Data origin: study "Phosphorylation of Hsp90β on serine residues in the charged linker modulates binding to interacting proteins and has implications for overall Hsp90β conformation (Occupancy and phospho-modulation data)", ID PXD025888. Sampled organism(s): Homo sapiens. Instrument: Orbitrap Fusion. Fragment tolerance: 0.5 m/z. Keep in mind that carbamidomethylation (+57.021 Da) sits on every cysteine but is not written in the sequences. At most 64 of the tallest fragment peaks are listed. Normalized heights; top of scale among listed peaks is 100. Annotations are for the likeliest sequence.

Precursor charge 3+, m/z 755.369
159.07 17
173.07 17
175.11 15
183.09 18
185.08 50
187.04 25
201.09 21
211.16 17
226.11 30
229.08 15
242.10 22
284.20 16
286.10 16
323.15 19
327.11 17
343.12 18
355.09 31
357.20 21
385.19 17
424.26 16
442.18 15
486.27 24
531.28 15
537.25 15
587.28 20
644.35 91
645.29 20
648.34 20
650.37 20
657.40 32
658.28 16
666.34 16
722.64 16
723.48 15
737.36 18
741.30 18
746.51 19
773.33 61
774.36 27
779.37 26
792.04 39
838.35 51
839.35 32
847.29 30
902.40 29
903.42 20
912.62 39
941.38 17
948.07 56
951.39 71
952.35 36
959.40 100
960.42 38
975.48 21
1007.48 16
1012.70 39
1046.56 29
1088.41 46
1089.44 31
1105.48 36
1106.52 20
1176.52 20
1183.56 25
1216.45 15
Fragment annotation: 185.08 y1, 284.20 y2, 385.19 y3, 486.27 y4, 587.28 y5, 644.35 y6, 773.33 y7, 902.40 y8, 959.40 y9, 1088.41 y10, 1216.45 y12, 657.40 y13^2, 211.16 b2, 537.25 b5, 650.37 b6, 779.37 b7, 951.39 b9, 1105.48 b11, 1176.52 b12, 746.51 b15^2, 941.38 y9-H2O, 648.34 y13-H2O^2, 737.36 b15-H2O^2, 183.09 a2, 645.29 y6 M+1, 774.36 y7 M+1, 903.42 y8 M+1, 952.35 b9 M+1, 960.42 y9 M+1, 1089.44 y10 M+1, 1106.52 b11 M+1
Matches:
- LPPQTLEGDPGAEGEEGTTTVR[+10.0083], 99%
Elemental formula: C88[13C]6H152N22[15N]4O38
Calculated mass: 2263.0844 Da
Cleavages seen: 17 of 21
Organism: Homo sapiens
Measured neutral mass: 2263.085 Da
Order taken from the database: L1-P2, P3-T5, G8-D9